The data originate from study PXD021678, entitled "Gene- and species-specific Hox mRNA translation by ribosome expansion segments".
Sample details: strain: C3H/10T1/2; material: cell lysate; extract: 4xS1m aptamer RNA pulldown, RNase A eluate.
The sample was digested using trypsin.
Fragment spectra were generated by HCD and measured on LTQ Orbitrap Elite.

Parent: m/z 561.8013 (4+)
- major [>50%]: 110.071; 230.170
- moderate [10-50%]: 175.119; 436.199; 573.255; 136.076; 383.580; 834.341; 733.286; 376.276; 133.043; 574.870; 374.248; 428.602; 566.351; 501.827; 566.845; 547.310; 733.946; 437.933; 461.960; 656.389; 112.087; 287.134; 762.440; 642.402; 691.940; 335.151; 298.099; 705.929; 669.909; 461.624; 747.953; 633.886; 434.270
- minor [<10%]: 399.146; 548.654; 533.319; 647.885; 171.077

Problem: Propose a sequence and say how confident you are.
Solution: [+229.1629]-RYIK[+229.1629]EYVTC[+57.0215]HTC[+57.0215]R
Reliability: 0.99

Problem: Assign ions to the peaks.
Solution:
175.119,y1
335.151,y2
436.199,y3
573.255,y4
287.134,y4++
733.286,y5
834.341,y6
574.870,b5++
383.580,b5+++
656.389,b6++
437.933,b6+++
705.929,b7++
501.827,b4-NH3++
566.351,b5-NH3++
647.885,b6-NH3++
747.953,b8-NH3++
298.099,int(C[+57.0215]H)
399.146,int(TC[+57.0215]H)
110.071,immonium H
112.087,immonium R-NH3
133.043,immonium C(cam)
136.076,immonium Y
230.170,cleaved tag